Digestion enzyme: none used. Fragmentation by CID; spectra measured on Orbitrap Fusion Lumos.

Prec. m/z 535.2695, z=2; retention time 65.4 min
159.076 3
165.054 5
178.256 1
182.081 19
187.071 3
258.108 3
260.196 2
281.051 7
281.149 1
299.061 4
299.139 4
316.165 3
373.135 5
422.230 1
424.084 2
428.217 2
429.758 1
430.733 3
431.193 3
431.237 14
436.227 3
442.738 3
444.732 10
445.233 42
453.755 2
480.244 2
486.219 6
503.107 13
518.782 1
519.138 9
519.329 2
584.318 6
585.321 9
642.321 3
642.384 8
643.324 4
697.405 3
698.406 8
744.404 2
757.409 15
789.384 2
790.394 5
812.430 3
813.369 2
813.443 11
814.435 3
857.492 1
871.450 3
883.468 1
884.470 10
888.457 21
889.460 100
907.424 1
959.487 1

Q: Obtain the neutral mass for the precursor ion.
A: (m/z − 1.00728) × 2 = 1068.524 Da.

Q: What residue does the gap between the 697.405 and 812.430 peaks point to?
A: Delta = 115.025; match: aspartate (D) (residue mass 115.027).

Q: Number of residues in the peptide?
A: 9 residues.

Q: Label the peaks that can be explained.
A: {"182.08": "y1 +Y", "281.15": "y2 +V", "428.22": "y3 +F", "584.32": "y4 +R", "697.41": "y5 +I", "812.43": "y6 +D", "883.47": "y7 +A", "187.07": "b2 +DA", "258.11": "b3 +A", "373.14": "b4 +D", "486.22": "b5 +I", "642.32": "b6 +R", "789.38": "b7 +F", "888.46": "b8 +V", "444.73": "b8++", "159.08": "a2"}

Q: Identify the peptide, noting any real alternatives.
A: DAADIRFVY, confident

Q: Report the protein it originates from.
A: Metalloproteinase inhibitor 1 (TIMP1, P01033), residues 77 to 85.